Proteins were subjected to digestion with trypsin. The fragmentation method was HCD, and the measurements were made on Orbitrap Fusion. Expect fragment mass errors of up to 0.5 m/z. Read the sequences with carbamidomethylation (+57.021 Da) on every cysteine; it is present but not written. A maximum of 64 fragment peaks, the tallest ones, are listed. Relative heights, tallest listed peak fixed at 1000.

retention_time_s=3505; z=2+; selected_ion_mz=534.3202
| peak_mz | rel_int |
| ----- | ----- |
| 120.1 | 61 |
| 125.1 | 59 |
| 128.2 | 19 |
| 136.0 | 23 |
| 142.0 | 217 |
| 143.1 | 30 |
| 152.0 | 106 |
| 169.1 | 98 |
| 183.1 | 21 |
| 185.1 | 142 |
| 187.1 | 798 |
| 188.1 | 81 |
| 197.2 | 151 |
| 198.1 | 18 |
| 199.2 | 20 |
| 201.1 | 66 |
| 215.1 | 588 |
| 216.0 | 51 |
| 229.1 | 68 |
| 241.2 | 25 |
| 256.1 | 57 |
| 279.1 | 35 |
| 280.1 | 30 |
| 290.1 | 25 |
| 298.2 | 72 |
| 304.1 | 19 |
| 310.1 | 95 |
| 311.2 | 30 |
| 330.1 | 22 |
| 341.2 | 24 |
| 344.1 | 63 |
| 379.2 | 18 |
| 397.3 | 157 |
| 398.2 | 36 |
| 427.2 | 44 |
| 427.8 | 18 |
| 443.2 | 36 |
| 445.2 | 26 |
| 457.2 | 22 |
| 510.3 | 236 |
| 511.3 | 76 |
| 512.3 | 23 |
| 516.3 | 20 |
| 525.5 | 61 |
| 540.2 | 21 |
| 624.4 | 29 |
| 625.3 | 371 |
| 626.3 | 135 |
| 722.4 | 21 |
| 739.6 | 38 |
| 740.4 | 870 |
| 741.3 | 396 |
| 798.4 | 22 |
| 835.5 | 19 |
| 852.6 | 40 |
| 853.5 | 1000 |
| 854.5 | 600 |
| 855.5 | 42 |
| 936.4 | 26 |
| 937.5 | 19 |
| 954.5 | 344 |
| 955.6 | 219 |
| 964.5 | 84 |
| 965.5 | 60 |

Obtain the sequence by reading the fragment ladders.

Precursor (2+) at m/z 534.3202: neutral mass 1066.626 Da.

y ions: C-terminus first, starting mass water plus a proton (19.018):
y? 185.1: +166.1 = residues not identified by this step
y? 298.2: +113.1 = L/I
y? 397.3: +99.1 = V
y? 510.3: +113.0 = L/I
y? 625.3: +115.0 = D
y? 740.4: +115.1 = D
y? 853.5: +113.1 = L/I
y? 954.5: +101.0 = T
From the last y ion to the whole peptide (MH+): 113.1 = L/I

With a proton (1.007) as the starting point, the b ladder from the N-terminus reads:
b2 215.1: +214.1 = perhaps D + V, or L/I + T (order unknown)
b4 443.2: +228.1 = perhaps D + L/I, or E + V, or M + P, or N + N (order unknown)

These steps get as far as LTLDDLVL<166.1>, leaving the gaps open. I and L are not distinguished.

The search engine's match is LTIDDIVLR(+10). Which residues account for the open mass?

Gap 166.1 -> R(+10) (166.109)
Total: 1066.626 Da calculated, 1066.626 Da from the precursor.

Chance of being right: 0.99
Explained peaks: 185.1 y1; 187.1 a2; 197.2 b2-H2O; 215.1 b2; 298.2 y2; 310.1 b3-H2O; 397.3 y3; 398.2 y3 isotope; 443.2 b4; 510.3 y4; 511.3 y4 isotope; 525.5 parent-H2O²⁺; 540.2 b5-H2O; 625.3 y5; 626.3 y5 isotope; 722.4 y6-H2O; 740.4 y6; 741.3 y6 isotope; 835.5 y7-H2O; 853.5 y7; 854.5 y7 isotope; 936.4 y8-H2O; 954.5 y8; 955.6 y8 isotope